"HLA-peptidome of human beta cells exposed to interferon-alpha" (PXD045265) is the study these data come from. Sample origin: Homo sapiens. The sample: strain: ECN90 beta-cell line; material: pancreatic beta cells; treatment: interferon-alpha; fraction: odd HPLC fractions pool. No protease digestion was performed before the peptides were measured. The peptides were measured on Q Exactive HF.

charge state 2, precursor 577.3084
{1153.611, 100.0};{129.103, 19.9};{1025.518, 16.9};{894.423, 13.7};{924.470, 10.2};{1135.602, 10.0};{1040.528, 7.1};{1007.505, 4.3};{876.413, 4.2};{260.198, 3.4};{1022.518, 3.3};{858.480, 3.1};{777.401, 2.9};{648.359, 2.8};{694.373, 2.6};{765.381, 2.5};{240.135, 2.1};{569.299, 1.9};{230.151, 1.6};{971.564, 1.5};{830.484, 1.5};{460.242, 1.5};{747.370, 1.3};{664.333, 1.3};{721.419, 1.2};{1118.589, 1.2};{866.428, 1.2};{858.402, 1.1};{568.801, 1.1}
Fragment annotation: [(260.198, "y(2)"), (648.359, "y(6)"), (777.401, "y(7)"), (924.470, "y(8)"), (1025.518, "y(9)"), (230.151, "b(2)"), (664.333, "b(6)"), (765.381, "b(7)"), (894.423, "b(8)"), (1022.518, "b(9)"), (1007.505, "y(9)-H2O"), (747.370, "b(7)-H2O"), (876.413, "b(8)-H2O"), (866.428, "a(8)"), (568.801, "precursor-NH3^2+"), (1153.611, "precursor")]
First choice: KTFEASTEKL
Confidence: 0.99
Mods: none | Formula: C51H84N12O18 | Calculated mass: 1152.6027 Da | Intensity explained: 76% | Protein match: Syntaxin-binding protein 4 (STXBP4, Q6ZWJ1) | Location: 421-430 | Observed mass: 1152.602 Da | Order not shown by the fragments: A5-S6